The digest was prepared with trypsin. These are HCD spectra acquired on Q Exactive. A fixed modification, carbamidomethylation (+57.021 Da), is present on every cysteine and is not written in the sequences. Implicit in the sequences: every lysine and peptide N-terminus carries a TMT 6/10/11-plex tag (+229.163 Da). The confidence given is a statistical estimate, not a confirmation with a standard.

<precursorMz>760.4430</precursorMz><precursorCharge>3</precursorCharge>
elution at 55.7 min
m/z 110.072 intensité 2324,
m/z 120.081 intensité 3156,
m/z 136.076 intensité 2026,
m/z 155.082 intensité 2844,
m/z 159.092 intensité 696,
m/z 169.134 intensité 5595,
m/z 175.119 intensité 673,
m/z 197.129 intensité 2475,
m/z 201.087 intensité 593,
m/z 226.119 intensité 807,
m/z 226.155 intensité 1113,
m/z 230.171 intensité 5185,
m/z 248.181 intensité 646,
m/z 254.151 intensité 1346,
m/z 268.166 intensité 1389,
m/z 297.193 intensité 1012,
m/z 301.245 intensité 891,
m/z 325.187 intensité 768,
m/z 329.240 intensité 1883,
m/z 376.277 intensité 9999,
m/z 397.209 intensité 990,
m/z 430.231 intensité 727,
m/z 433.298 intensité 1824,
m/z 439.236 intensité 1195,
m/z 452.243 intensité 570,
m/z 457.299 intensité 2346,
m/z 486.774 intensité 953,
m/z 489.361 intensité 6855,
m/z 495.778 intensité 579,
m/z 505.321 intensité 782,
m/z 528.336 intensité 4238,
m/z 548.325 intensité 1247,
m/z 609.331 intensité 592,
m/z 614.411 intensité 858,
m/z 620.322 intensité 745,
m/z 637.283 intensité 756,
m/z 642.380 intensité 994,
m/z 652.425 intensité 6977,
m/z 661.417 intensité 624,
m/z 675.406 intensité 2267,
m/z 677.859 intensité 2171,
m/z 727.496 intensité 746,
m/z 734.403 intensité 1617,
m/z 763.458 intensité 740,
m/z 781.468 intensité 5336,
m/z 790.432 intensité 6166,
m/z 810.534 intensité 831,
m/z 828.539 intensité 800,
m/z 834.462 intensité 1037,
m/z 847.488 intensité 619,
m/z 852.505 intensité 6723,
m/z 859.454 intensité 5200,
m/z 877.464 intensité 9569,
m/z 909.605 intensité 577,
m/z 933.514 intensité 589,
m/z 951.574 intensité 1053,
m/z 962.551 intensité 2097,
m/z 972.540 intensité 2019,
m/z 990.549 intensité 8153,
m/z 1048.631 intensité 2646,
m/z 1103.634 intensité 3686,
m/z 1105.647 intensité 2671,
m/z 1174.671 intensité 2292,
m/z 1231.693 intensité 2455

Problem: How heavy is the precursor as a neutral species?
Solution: 2278.307 Da. Working: subtract the proton mass 1.00728 from the m/z, then multiply by 3.

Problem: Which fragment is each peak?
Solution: 376.277 (y1) | 489.361 (y2) | 652.425 (y3) | 781.468 (y4) | 852.505 (y5) | 951.574 (y6) | 1048.631 (y7) | 1105.647 (y8) | 329.240 (b1) | 457.299 (b2) | 528.336 (b3) | 675.406 (b4) | 790.432 (b5) | 877.464 (b6) | 990.549 (b7) | 1103.634 (b8) | 1174.671 (b9) | 1231.693 (b10) | 763.458 (y4-H2O) | 859.454 (b6-H2O) | 972.540 (b7-H2O) | 301.245 (a1) | 962.551 (a7) | 155.082 (internal GP) | 169.134 (internal PV-CO) | 197.129 (internal PV) | 201.087 (internal AE) | 226.119 (internal AGP) | 254.151 (internal GPV) | 268.166 (internal PVA) | 325.187 (internal AGPV) | 397.209 (internal PVAE) | 120.081 (immonium F) | 136.076 (immonium Y) | 230.171 (cleaved tag)

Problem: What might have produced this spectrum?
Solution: VQAFDSLLAGPVAEYLK
Conf.: 99%

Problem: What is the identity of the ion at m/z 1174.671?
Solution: You are looking at b9 at m/z 1174.671, which corresponds to the first 9 residues (VQAFDSLLA), charge 1+.

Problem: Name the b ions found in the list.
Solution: b1, b2, b3, b4, b5, b6, b7, b8, b9 and b10.